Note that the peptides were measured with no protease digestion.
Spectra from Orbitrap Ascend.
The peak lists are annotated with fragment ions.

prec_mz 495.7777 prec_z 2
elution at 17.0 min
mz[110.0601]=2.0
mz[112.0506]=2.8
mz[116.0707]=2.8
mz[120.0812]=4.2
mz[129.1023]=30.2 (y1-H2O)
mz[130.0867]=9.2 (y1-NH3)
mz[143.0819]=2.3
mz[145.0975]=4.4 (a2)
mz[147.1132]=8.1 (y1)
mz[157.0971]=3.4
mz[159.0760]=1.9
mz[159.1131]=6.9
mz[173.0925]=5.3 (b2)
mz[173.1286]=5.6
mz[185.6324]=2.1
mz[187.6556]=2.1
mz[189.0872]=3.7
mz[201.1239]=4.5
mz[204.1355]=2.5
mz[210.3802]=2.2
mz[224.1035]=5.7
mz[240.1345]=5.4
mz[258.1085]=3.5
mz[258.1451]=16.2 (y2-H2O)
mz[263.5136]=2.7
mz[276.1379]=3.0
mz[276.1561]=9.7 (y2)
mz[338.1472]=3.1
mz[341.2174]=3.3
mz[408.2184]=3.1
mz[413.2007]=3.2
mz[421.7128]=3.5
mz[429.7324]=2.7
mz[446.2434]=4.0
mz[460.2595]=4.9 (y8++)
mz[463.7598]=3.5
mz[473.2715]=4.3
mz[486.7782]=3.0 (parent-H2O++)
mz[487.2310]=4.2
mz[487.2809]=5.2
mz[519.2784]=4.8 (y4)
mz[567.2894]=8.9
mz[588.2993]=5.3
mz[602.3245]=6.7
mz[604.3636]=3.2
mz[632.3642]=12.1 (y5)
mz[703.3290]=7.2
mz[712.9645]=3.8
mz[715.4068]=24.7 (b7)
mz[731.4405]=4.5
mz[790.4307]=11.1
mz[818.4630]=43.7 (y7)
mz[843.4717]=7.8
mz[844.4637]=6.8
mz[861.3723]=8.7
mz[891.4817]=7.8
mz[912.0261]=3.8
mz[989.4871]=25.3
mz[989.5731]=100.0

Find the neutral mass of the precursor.
A neutral mass of 989.541 Da follows from (m/z − 1.00728) × 2.

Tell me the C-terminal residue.
K (lysine).

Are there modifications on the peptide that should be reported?
No modification to report.

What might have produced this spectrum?
ATSVLKDEK (99%)

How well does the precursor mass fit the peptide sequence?
Expected m/z 495.7769; deviation +1.5 ppm.

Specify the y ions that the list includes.
y1, y2, y4, y5, y7 and y8.